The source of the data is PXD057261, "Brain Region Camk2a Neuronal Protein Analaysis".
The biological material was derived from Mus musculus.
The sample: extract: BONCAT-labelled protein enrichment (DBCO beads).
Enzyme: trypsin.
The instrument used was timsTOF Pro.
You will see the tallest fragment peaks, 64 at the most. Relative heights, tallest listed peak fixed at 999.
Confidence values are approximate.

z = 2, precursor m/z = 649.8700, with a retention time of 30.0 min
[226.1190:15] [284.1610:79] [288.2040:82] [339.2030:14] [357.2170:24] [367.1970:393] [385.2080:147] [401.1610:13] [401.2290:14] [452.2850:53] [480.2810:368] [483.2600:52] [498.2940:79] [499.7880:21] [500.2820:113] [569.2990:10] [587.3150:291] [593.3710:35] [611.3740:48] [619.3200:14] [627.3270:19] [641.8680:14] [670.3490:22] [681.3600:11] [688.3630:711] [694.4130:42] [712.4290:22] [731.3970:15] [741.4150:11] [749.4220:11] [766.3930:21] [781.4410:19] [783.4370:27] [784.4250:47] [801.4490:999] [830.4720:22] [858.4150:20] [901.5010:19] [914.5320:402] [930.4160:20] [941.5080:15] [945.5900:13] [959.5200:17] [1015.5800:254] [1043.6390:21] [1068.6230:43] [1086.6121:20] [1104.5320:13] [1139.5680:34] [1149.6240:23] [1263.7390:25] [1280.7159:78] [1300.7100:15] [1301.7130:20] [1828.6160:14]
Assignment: [+27.9949]-IAATILTSPDLR
Posterior probability: 90%
Calculated monoisotopic mass: 1297.7242 Da
Mass error: +1.0 ppm
Matched intensity: 87%
Backbone bonds with an ion: 8 of 11
Taxon: Mus musculus
Observed mass: 1297.725 Da
Residues whose order the peaks leave open: I1-A2, P9-D10, L11-R12
Identified fragments:
[226.1190:15][none] [284.1610:79][b3] [288.2040:82][y2] [339.2030:14][none] [357.2170:24][none] [367.1970:393][b4-18] [385.2080:147][b4] [401.1610:13][none] [401.2290:14][y7^2] [452.2850:53][none] [480.2810:368][b5-18] [483.2600:52][y4-17] [498.2940:79][b5] [499.7880:21][none] [500.2820:113][y4] [569.2990:10][y5-18] [587.3150:291][y5] [593.3710:35][b6-18] [611.3740:48][b6] [619.3200:14][none] [627.3270:19][none] [641.8680:14][none] [670.3490:22][y6-18] [681.3600:11][none] [688.3630:711][y6] [694.4130:42][b7-18] [712.4290:22][b7] [731.3970:15][none] [741.4150:11][none] [749.4220:11][none] [766.3930:21][none] [781.4410:19][b8-18] [783.4370:27][y7-18] [784.4250:47][y7-17] [801.4490:999][y7] [830.4720:22][none] [858.4150:20][none] [901.5010:19][none] [914.5320:402][y8] [930.4160:20][none] [941.5080:15][none] [945.5900:13][none] [959.5200:17][none] [1015.5800:254][y9] [1043.6390:21][none] [1068.6230:43][none] [1086.6121:20][y10] [1104.5320:13][none] [1139.5680:34][none] [1149.6240:23][none] [1263.7390:25][none] [1280.7159:78][none] [1300.7100:15][none] [1301.7130:20][none] [1828.6160:14][none]